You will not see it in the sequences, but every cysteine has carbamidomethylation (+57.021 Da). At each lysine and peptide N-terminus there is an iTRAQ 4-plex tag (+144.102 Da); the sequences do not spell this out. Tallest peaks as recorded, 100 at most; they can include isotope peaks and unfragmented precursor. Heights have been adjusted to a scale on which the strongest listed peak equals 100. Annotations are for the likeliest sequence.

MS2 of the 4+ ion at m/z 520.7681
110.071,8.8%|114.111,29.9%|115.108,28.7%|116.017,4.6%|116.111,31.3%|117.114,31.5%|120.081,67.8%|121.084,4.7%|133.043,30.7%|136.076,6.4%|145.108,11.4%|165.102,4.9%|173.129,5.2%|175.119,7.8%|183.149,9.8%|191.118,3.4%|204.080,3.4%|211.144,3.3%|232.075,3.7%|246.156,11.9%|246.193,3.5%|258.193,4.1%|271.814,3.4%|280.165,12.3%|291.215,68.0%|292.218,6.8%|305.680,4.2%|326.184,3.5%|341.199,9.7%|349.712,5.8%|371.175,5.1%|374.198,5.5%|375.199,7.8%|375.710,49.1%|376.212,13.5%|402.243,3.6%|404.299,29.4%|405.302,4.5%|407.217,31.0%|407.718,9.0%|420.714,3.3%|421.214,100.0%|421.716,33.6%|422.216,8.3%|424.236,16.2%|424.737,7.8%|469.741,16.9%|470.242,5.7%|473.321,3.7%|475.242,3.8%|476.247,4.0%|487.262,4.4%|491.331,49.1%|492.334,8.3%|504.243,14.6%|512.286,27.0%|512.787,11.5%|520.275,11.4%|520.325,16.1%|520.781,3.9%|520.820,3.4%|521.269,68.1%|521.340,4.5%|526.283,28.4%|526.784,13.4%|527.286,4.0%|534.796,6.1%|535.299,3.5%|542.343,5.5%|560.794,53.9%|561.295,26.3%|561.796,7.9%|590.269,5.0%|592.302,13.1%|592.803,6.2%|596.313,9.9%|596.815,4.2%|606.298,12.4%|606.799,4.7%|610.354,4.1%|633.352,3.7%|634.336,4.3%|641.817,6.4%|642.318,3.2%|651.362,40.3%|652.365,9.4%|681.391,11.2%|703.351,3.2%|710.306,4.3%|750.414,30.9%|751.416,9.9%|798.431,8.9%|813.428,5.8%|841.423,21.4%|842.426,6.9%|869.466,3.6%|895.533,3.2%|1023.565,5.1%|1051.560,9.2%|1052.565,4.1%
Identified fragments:
291.22  y1 +K
404.30  y2 +L
491.33  y3 +S
651.36  y4 +C
326.18  y4++
798.43  y5 +F
869.47  y6 +A
610.35  b4
305.68  b4++
681.39  b5 +A
341.20  b5++
841.42  b6 +C
421.21  b6++
469.74  b7++ +P
1051.56  b8 +L
526.28  b8++
606.30  b9++ +C
641.82  b10++ +A
473.32  y3-H2O
633.35  y4-H2O
634.34  y4-NH3
813.43  a6
1023.57  a8
183.15  int PL-CO
204.08  int AC-CO
211.14  int PL
232.08  int AC
371.18  int CPL
110.07  imm H
120.08  imm F
133.04  imm C(cam)
145.11  whole tag
114.11  reporter
115.11  reporter
116.11  reporter
117.11  reporter
121.08  imm F isotope
292.22  y1 isotope
405.30  y2 isotope
421.72  b6++ isotope
422.22  b6++ 2nd isotope
470.24  b7++ isotope
492.33  y3 isotope
526.78  b8++ isotope
527.29  b8++ 2nd isotope
606.80  b9++ isotope
642.32  b10++ isotope
652.37  y4 isotope
842.43  b6 isotope
1052.57  b8 isotope
Best hit: RHTAACPLCAFCSLK (confidence 0.99)
Modifications: only the fixed ones; Formula: C83[13C]6H146N26[15N]2O23S3; Explained intensity: 59%; From protein: Acrosin-binding protein (Acrbp, Q3V140)

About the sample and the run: Sample organism: Mus musculus. Recorded for this sample: material: sperm; itraq mix: Cmtm4 knockout and wild type. Protease: trypsin. The data come from Q Exactive.